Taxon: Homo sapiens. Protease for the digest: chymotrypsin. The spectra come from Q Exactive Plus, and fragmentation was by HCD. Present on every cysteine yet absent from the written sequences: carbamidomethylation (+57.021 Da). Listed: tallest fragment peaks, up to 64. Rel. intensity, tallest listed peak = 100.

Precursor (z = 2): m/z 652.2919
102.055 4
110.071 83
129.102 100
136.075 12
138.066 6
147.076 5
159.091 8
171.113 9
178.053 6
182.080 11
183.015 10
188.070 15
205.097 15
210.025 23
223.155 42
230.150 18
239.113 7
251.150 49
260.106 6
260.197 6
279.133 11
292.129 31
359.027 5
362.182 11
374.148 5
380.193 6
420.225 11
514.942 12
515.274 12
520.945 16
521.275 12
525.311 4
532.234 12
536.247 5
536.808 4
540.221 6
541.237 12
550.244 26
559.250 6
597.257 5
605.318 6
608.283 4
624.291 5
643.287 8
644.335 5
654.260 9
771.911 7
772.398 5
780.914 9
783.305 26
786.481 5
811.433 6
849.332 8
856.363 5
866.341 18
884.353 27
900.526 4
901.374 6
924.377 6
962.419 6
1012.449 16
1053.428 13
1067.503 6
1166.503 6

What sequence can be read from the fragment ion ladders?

For the precursor at m/z 652.2919 in charge state 2+, the neutral mass is 1302.569 Da.

For the y series, read from the C-terminus and start from water plus a proton (19.018):
y1 205.097: +186.079 = W
y2 292.129: +87.032 = S
y3 420.225: +128.096 = K
y4 521.275: +101.050 = T
y(n) 924.377: +403.102 = a gap of unknown composition
y(n) 1053.428: +129.051 = E
y(n) 1166.503: +113.075 = L/I
From: last y ion; to: whole peptide (MH+); difference: 137.07 = H

The b-ion series, read from the N-terminus, with a start of 1.007 (one proton):
b2 251.150: +250.143 = a gap that could be H + L/I
b3 380.193: +129.043 = E
b4 540.221: +160.028 = C(+57.02)
b5 654.260: +114.039 = N
b6 783.305: +129.045 = E
b7 884.353: +101.048 = T
b8 1012.449: +128.096 = K
Difference between MH+ less water and the last b ion: 273.12 = a gap that could be C(+57.02) + L/I, or S + W

The matching peptide is HLECNETKSW; 1302.566 Da is its calculated mass. Caveat: nothing in these steps tells L from I.

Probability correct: 0.99
Annotated peaks:
| m/z | ion |
|---|---|
| 205.10 | y1 |
| 292.13 | y2 |
| 420.23 | y3 |
| 521.28 | y4 |
| 924.38 | y7 |
| 1053.43 | y8 |
| 1166.50 | y9 |
| 251.15 | b2 |
| 380.19 | b3 |
| 540.22 | b4 |
| 654.26 | b5 |
| 783.31 | b6 |
| 884.35 | b7 |
| 1012.45 | b8 |
| 550.24 | b9++ |
| 362.18 | b3-H2O |
| 866.34 | b7-H2O |
| 541.24 | b9-H2O++ |
| 223.16 | a2 |
| 856.36 | a7 |
| 643.29 | precursor-H2O++ |
| 230.15 | int TK |
| 102.06 | imm E |
| 110.07 | imm H |
| 159.09 | imm W |